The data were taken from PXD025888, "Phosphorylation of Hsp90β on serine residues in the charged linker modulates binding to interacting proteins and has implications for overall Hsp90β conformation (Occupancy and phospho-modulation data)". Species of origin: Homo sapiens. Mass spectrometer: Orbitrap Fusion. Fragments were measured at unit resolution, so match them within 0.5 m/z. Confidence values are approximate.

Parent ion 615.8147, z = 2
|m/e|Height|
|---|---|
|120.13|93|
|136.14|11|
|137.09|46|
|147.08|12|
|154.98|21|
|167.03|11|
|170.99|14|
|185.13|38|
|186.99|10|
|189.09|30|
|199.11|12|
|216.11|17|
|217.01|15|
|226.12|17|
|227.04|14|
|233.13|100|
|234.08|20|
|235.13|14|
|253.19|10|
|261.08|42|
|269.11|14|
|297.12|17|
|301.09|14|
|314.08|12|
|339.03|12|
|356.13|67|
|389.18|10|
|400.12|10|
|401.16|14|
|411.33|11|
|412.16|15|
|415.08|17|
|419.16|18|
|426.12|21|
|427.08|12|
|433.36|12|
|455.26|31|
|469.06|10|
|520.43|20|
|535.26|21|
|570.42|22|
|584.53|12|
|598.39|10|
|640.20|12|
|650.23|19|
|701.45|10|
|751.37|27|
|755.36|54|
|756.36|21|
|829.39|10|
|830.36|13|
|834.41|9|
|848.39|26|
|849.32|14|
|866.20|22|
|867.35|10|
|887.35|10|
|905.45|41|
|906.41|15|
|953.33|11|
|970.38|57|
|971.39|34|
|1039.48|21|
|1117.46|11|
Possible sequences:
- LFSQGQDVSNK[Label:13C(6)15N(2)], 99%
Chemical formula: C46[13C]6H83N13[15N]2O19
Precursor error: +1.4 ppm
Intensity explained: 46%
Backbone bonds with an ion: 8 of 10
Protein: Afadin (AFDN, P55196)
Species: Homo sapiens
Precursor neutral mass: 1229.615 Da
Stretches of unproven order: S3-Q4, G5-Q6
Assignments: Imm-F 120.13, y1-18 137.09, y1 154.98, a2 233.13, b2 261.08, y2 269.11, y3-17 339.03, y3 356.13, y4 455.26, y5 570.42, y7 755.36, y7 13C 756.36, y9-17 953.33, y9 970.38, y9 13C 971.39, y10 1117.46